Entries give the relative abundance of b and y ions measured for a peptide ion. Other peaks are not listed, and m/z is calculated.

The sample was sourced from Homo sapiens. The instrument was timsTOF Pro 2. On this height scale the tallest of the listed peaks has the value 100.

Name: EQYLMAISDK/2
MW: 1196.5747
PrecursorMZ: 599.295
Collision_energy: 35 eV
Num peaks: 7
258.108 100 b2
349.172 45 y3
462.256 15 y4
533.293 31 y5
664.333 33 y6
777.417 59 y7
940.481 55 y8

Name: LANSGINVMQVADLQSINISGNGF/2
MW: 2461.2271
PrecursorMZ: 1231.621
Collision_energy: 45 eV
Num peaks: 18
443.225 34 b5
481.204 21 y5
556.309 25 b6
594.288 36 y6
670.352 32 b7
708.331 100 y7
769.420 13 b8
908.447 16 y9
1028.519 17 b10
1036.506 27 y10
1127.588 36 b11
1149.590 25 y11
1198.625 15 b12
1264.617 25 y12
1313.652 18 b13
1335.654 18 y13
1426.736 4 b14
1434.722 21 y14

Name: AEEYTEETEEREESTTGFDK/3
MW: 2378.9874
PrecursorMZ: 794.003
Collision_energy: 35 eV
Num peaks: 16
262.140 61 y2
330.130 49 b3
466.230 40 y4
493.193 52 b4
567.277 29 y5
594.241 82 b5
649.797 48 y11 2+
723.283 24 b6
755.357 31 y7
764.842 100 y13 2+
829.363 47 y14 2+
893.884 86 y15 2+
944.408 42 y16 2+
1013.442 44 y9
1025.940 55 y17 2+
1090.461 63 y18 2+

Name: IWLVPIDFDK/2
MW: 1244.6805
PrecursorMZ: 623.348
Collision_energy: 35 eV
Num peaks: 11
300.171 63 b2
409.208 29 y3
413.255 53 b3
512.323 33 b4
524.235 39 y4
609.376 18 b5
637.319 16 y5
734.372 100 y6
833.440 78 y7
946.524 52 y8
1132.604 30 y9

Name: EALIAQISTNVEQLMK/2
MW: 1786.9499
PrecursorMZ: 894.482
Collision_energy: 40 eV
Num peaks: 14
314.171 100 b3
391.237 60 y3
427.255 47 b4
498.292 31 b5
626.351 53 b6
739.435 66 b7
747.407 50 y6
861.450 19 y7
962.498 27 y8
1049.530 81 y9
1162.614 51 y10
1290.672 26 y11
1361.709 56 y12
1397.727 34 b13

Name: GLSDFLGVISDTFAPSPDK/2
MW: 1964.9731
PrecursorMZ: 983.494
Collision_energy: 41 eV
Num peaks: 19
359.193 31 y3
446.225 22 y4
520.240 59 b5
543.277 100 y5
614.314 30 y6
633.324 41 b6
690.346 43 b7
761.383 5 y7
789.414 38 b8
862.430 33 y8
902.498 22 b9
977.457 17 y9
989.530 22 b10
1064.490 29 y10
1177.573 21 y11
1276.642 21 y12
1333.663 29 y13
1446.747 44 y14
1593.816 12 y15

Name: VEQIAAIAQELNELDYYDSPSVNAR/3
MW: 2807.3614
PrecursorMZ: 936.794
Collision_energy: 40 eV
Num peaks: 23
357.177 42 b3
360.199 50 y3
470.261 50 b4
504.741 62 y9 2+
541.298 47 b5
546.299 55 y5
612.335 42 b6
643.352 100 y6
643.786 57 y11 2+
725.419 77 b7
730.384 56 y7
796.456 88 b8
845.411 29 y8
1006.963 57 y17 2+
1008.474 39 y9
1042.482 65 y18 2+
1053.557 56 b10
1099.024 18 y19 2+
1166.642 41 b11
1171.538 54 y10
1286.565 8 y11
1399.649 42 y12
1528.691 17 y13

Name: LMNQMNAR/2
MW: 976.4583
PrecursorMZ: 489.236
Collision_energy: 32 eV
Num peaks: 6
246.156 44 y2
359.175 35 b3
491.239 22 y4
619.298 59 y5
733.341 100 y6
864.381 44 y7

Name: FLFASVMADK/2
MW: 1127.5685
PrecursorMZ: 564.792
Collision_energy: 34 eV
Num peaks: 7
261.160 67 b2
333.177 49 y3
464.217 67 y4
563.286 100 y5
650.318 45 y6
721.355 44 y7
868.423 45 y8

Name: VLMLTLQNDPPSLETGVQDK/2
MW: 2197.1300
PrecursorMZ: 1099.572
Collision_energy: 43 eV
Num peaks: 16
390.198 87 y3
546.288 81 y5
558.332 97 b5
647.336 81 y6
671.416 63 b6
776.378 100 y7
799.475 51 b7
889.463 46 y8
913.518 48 b8
976.495 49 y9
1028.544 46 b9
1073.547 29 y10
1170.600 37 y11
1285.627 83 y12
1399.670 26 y13
1422.766 36 b13